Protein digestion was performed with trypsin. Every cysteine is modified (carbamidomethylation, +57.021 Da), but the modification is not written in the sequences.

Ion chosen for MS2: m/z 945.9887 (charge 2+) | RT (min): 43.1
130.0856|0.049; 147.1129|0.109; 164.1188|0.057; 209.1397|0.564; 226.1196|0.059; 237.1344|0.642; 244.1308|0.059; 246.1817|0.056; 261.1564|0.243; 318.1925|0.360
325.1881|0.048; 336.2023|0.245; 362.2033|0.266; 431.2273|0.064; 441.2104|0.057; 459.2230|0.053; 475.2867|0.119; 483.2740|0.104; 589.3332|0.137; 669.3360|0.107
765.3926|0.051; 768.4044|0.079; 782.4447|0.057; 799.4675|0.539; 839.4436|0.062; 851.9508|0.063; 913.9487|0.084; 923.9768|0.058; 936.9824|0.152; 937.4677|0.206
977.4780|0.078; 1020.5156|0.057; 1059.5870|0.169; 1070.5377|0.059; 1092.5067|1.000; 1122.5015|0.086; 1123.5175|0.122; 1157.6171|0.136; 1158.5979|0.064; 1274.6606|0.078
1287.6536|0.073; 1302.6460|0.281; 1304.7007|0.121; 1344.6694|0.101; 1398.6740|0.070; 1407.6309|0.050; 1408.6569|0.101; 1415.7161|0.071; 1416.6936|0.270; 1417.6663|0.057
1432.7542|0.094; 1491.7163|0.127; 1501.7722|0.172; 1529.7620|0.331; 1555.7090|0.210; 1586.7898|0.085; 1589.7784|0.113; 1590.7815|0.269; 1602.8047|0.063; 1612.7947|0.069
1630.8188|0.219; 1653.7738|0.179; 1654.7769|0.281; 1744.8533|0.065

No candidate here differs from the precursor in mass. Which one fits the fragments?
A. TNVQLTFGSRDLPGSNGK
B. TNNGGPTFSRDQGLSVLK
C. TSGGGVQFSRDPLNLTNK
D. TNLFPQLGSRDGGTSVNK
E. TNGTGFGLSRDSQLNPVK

The answer is C.

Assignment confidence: very strong
Fragment annotation:
1092.5067 b11
799.4675 y7
1529.7620 b15
1302.6460 b13
1416.6936 b14
362.2033 y3
261.1564 y2
1630.8188 b16
937.4677 parent-NH3²⁺
1501.7722 a15
936.9824 parent-H2O²⁺
589.3332 y5
1157.6171 y10
1304.7007 y11
475.2867 y4
147.1129 y1
1432.7542 y12
977.4780 b10
1287.6536 y11-NH3
1415.7161 y12-NH3
1398.6740 b14-H2O
1612.7947 b16-H2O
1744.8533 b17
431.2273 a6
851.9508 y16²⁺
244.1308 y2-NH3
441.2104 b6-H2O
782.4447 y7-NH3
459.2230 b6
765.3926 b15²⁺
130.0856 y1-NH3
325.1881 internal PLN
Likely also present: HVVFGEVADDQSM[+15.9949]NVVK (2+), giving b2 237.1344, y2 246.1817, b3 336.2023, b4 483.2740, b6 669.3360, b7 768.4044, b8 839.4436, y15 1653.7738